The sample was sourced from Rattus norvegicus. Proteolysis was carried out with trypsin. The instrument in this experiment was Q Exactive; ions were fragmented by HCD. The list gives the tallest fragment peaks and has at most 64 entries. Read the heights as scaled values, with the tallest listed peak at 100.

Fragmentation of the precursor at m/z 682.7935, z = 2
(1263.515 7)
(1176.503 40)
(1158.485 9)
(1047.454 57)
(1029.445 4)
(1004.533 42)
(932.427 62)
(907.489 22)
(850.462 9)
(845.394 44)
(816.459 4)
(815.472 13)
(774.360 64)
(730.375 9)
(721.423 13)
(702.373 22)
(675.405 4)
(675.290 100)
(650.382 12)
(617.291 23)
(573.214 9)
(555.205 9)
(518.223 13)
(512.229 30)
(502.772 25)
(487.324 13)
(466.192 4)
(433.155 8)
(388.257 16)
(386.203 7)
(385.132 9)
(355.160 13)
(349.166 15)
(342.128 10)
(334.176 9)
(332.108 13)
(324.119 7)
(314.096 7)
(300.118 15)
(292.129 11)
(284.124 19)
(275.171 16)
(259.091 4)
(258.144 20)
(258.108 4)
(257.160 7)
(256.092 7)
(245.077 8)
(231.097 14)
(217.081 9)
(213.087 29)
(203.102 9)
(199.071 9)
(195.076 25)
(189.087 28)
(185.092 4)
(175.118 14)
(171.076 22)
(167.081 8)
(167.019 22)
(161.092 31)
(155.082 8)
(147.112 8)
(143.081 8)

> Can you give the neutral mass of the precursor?
M = (m/z − 1.00728) × 2 = 1363.572 Da.

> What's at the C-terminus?
Arginine (R).

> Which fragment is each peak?
161.092 -> a2, 171.076 -> b2-H2O, 175.118 -> y1, 189.087 -> b2, 199.071 -> int. SE-H2O, 217.081 -> int. SE, 245.077 -> int. ED, 258.144 -> int. SAV, 300.118 -> b3-H2O, 314.096 -> int. SED-H2O, 332.108 -> int. SED, 334.176 -> int. AVY, 349.166 -> y3, 433.155 -> b4, 512.229 -> y4, 573.214 -> b6-H2O, 675.290 -> y5, 774.360 -> y6, 845.394 -> y7, 932.427 -> y8, 1029.445 -> y9-H2O, 1047.454 -> y9, 1158.485 -> y10-H2O, 1176.503 -> y10, 1263.515 -> y11

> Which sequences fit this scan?
TSEDSAVYYCAR (confidence 0.99)

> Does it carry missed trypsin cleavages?
Count: 0.

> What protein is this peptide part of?
Ig-like domain-containing protein (A0ABK0LPY2), residues 106 to 117; number of other genes with the same peptide: 2.

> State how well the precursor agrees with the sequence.
Error +0.7 ppm vs. calculated m/z 682.7930.

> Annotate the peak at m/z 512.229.
Peak m/z 512.229 -> y4: the last 4 residues (YCAR), charge 1+.